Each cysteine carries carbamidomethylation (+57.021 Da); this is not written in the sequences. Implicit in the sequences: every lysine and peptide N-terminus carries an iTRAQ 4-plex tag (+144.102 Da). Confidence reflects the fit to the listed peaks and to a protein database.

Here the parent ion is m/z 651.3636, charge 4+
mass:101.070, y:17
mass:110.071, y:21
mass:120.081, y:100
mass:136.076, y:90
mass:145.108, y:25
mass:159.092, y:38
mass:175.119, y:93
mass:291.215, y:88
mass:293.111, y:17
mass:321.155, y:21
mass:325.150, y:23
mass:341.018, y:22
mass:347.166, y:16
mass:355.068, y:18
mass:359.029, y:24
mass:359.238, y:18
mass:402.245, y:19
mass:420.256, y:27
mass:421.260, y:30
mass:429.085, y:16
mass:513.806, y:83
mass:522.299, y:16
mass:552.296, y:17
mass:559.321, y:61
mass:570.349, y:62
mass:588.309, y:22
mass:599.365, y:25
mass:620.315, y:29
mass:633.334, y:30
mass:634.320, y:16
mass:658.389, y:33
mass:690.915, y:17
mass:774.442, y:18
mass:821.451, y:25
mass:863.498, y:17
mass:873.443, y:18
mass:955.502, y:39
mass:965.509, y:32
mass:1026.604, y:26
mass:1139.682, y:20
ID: LLREELQLLQEQGSYVGEVVR
Posterior probability: 0.90
Mods: only the fixed ones
Theoretical neutral mass: 2601.4248 Da
Mass error: +0.2 ppm
Intensity explained: 44%
Bond coverage: 8 of 20
Source protein: 26S proteasome regulatory subunit 8 (Psmc5, P62196)
Location: 58-78
Organism: Mus musculus
Neutral mass: 2601.425 Da
Residues the ladder does not order: L1-Q7, L9-Q10, E11-Q12, G13-S14, G17-V20
Ions assigned: 175.119 -> y1 +R, 559.321 -> y5, 658.389 -> y6 +V, 821.451 -> y7 +Y, 965.509 -> y9 +GS, 1026.604 -> b7, 513.806 -> b7++, 1139.682 -> b8 +L, 570.349 -> b8++, 690.915 -> b10++ +LQ, 101.070 -> imm Q, 136.076 -> imm Y, 145.108 -> intact tag

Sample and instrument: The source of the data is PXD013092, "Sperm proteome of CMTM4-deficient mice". Source species: Mus musculus. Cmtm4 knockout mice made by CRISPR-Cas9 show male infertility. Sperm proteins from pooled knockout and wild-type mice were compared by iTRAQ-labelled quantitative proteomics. Sample details: material: sperm; itraq mix: Cmtm4 knockout and wild type. Proteins were cut into peptides with trypsin. MS instrument: Q Exactive.